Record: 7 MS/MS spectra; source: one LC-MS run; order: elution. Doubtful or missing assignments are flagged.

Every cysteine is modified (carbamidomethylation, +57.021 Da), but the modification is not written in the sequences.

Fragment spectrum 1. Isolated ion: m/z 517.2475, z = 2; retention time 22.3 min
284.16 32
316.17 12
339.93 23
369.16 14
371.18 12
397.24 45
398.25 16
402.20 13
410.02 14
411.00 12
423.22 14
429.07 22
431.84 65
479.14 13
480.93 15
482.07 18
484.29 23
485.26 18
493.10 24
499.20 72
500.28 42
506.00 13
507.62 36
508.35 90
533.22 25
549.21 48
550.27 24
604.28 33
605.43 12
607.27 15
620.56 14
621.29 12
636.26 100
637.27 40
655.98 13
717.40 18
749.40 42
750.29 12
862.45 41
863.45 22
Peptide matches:
1. DAELAGEEAK isolated at M+1 - 0.70
2. other - 0.30
Matched peaks: 533.22 y5, 604.28 y6 +A, 717.40 y7 +L, 316.17 b3 +DAE, 429.07 b4 +L, 507.62 parent-H2O++, 605.43 y6 13C

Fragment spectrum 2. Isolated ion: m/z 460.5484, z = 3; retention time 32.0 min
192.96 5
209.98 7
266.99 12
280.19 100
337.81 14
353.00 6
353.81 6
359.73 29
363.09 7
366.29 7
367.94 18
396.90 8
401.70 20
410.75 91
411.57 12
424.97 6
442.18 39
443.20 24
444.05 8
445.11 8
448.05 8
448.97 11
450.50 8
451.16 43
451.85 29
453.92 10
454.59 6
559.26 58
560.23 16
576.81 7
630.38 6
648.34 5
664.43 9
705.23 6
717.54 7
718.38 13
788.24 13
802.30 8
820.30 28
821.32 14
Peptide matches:
1. EHAFYGDPVESK isolated at M+1 - 0.99
Stretches of unproven order: E1-H2, A3-Y5, P8-V9, E10-K12
Matched peaks: 363.09 y3 +ESK, 559.26 y5 +PV, 280.19 y5++, 337.81 y6++ +D, 366.29 y7++ +G, 266.99 b2 +EH, 648.34 b5 +AFY, 705.23 b6 +G, 353.00 b6++, 820.30 b7 +D, 410.75 b7++, 802.30 b7-H2O, 401.70 b7-H2O++, 560.23 y5 13C, 821.32 b7 13C

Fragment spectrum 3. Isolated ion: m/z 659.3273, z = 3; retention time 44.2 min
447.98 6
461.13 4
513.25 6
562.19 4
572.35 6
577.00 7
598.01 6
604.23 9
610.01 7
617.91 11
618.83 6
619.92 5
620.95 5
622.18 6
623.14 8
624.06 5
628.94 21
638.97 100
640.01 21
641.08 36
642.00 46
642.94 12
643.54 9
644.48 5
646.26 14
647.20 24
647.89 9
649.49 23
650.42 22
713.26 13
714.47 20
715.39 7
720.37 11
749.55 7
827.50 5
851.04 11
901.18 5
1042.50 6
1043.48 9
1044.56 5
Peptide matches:
1. VTSNQGEELGQIATSNATR - 0.60
2. other - 0.40
Matched peaks: 461.13 y4, 649.49 y6 +TS, 720.37 y7 +A, 572.35 b11++, 628.94 b12++ +I, 851.04 b17++, 513.25 b5-NH3, 749.55 b15-H2O++

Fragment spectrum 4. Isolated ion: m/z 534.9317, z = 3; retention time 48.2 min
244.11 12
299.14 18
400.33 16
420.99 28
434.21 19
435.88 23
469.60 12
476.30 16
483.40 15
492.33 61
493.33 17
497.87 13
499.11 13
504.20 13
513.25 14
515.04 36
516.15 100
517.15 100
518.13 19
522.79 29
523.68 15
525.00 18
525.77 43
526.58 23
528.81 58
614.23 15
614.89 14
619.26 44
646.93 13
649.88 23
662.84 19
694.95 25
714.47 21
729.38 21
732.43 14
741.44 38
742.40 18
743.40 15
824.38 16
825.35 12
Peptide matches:
1. RVDEALDALDEAER isolated at M+1 - 0.99
Stretches of unproven order: R1-A5, L6-D7, E13-R14
Matched peaks: 504.20 y4, 619.26 y5 +D, 732.43 y6 +L, 516.15 y9++ +LDA, 400.33 b7++, 435.88 b8++ +A, 492.33 b9++ +L, 614.23 b11++ +DE, 649.88 b12++ +A, 528.81 parent-H2O+++

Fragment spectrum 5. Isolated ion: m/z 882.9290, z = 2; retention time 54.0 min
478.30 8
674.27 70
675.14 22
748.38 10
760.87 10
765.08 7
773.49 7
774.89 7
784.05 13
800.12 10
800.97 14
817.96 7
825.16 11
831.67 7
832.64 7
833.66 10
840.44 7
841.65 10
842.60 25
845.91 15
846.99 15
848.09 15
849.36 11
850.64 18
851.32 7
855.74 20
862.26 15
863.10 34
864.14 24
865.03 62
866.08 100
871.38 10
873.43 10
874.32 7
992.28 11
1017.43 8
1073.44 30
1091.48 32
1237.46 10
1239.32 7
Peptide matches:
1. VVTIDGYEDVPVN[Deamidated]SEK - 0.80
2. other - 0.20
Matched peaks: 478.30 y4, 674.27 y6 +PV, 773.49 y7 +V, 1017.43 y9 +ED, 1237.46 y11 +GY, 784.05 y14++ +TID, 748.38 b7, 992.28 b9 +ED, 1091.48 b10 +V, 871.38 y8-NH3, 774.89 y14-H2O++, 1073.44 b10-H2O, 849.36 a8, 675.14 y6 13C

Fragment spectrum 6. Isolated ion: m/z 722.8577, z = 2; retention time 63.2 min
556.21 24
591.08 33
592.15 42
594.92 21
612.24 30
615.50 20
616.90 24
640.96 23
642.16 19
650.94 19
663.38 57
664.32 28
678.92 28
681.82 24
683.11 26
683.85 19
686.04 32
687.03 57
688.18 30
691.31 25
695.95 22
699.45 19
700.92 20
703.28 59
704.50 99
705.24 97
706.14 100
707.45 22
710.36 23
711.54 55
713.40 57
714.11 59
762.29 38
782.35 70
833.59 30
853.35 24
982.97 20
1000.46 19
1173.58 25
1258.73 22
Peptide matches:
1. GVNPDEAVAFGAAVQ - 0.25
2. other - 0.75
Matched peaks: 592.15 y6, 663.38 y7 +A, 762.29 y8 +V, 833.59 y9 +A, 612.24 b6, 683.11 b7 +A, 782.35 b8 +V, 853.35 b9 +A, 1000.46 b10 +F, 714.11 parent-H2O++, 664.32 y7 13C

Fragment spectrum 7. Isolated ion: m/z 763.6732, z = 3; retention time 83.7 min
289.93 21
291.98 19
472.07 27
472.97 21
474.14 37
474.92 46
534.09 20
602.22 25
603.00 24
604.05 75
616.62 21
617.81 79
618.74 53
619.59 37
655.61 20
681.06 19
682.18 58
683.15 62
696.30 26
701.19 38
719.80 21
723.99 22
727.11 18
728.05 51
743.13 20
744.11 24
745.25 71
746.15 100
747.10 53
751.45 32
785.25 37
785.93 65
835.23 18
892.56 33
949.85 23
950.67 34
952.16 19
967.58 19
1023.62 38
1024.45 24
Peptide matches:
1. ELFDDVMEELDKQYQDDR isolated at M+1 - 0.99
Stretches of unproven order: E1-L2, E9-Q13, Y14-D16, D17-R18
Matched peaks: 289.93 y2 +DR, 696.30 y5 +YQD, 655.61 y10++, 719.80 y11++ +E, 785.25 y12++ +M, 835.23 y13++ +V, 892.56 y14++ +D, 949.85 y15++ +D, 1023.62 y16++ +F, 723.99 b12-H2O++, 602.22 b5-H2O or b10-H2O++

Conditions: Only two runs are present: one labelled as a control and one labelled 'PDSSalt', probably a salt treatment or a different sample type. The protein sample was treated with trypsin for digestion. The technique used to fragment the peptides was CID. Expect fragment mass errors of up to 0.5 m/z.